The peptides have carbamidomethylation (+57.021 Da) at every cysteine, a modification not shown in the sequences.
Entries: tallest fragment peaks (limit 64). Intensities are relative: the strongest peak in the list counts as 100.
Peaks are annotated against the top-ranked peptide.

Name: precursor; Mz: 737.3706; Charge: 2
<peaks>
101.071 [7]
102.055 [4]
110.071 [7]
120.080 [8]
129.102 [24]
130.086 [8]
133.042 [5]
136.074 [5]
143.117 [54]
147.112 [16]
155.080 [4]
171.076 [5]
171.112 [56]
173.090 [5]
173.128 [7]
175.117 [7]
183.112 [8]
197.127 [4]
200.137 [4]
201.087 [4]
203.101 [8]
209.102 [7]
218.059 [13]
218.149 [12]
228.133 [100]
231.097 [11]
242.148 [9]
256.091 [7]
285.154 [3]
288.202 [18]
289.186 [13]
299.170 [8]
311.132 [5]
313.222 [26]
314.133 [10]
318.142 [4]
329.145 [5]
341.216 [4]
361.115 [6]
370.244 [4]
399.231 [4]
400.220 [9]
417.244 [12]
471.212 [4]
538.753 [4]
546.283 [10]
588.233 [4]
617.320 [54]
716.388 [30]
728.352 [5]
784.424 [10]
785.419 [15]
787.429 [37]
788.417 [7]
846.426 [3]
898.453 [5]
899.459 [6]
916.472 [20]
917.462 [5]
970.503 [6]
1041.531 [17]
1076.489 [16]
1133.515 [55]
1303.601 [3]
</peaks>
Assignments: b3 (228.133), b2 (171.112), y11 (1133.515), a2 (143.117), y6 (617.320), y8 (787.429), y7 (716.388), a4 (313.222), y1-H2O (129.102), y9 (916.472), y10 (1076.489), y1 (147.112), y3 (289.186), internal GC (218.059), y2 (218.149), y4 (417.244), y5 (546.283), y4-NH3 (400.220), internal AGL (242.148), y1-NH3 (130.086), internal AGLG (299.170), imm(Q) (101.071), internal CEA (361.115), imm(C(cam)) (133.042), internal AEQ (329.145), precursor-H2O^2 (728.352), internal EA-CO (173.090), y9-H2O (898.453), internal AEQ-H2O (311.132), y4-H2O (399.231), internal EA (201.087), a3 (200.137), b4 (341.216), imm(E) (102.055), y10^2 (538.753)
Best match: VAGLGCEAVAEQAAK
Estimated probability: 99%
Explained intensity: 76%
Backbone bonds with an ion: 13 of 14
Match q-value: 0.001
Measured neutral mass: 1472.727 Da
Termini: one end was not made by the enzyme

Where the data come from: The digesting enzyme was trypsin. Data acquired on Q Exactive. The peak lists were processed by MaxQuant, which moves fragments of known charge to their 1+ m/z.